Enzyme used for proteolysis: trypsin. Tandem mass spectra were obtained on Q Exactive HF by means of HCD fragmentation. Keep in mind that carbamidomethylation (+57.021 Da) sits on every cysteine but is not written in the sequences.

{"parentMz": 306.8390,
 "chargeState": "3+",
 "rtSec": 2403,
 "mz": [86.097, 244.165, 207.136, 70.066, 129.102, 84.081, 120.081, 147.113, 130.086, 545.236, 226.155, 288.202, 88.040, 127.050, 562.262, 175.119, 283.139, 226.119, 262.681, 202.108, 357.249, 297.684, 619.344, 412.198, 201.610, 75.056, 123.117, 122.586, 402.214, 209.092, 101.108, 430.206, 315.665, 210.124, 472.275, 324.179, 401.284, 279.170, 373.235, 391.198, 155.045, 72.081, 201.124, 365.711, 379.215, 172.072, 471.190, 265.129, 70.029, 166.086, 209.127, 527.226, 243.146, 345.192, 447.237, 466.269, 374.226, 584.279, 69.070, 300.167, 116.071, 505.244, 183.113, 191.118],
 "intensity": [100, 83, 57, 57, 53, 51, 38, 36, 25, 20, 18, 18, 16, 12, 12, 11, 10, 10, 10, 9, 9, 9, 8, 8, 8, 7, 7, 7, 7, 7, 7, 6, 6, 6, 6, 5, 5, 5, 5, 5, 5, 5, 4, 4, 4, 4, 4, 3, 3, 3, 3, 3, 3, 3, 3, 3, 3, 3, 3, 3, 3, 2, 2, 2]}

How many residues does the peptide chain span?
8 amino acid residues.

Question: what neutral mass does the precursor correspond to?
The expression (m/z − 1.00728) × 3 evaluates to 917.495 Da.

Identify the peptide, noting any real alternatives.
  GNKFDLPK (confident, 99%)

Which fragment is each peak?
70.07 immonium P, 84.08 immonium K-NH3, 86.10 immonium L/I, 88.04 immonium D, 101.11 immonium K, 120.08 immonium F, 122.59 y2++, 129.10 y1-H2O, 130.09 y1-NH3, 147.11 y1, 155.05 b2-NH3, 172.07 b2, 226.16 y2-H2O, 243.15 int. NK, 244.17 y2, 283.14 b3-NH3, 300.17 b3, 357.25 y3, 365.71 y6-NH3++, 374.23 y6++, 391.20 int. KFD, 430.21 b4-NH3, 447.24 b4, 472.28 y4, 505.24 int. NKFD, 545.24 b5-NH3, 562.26 b5, 619.34 y5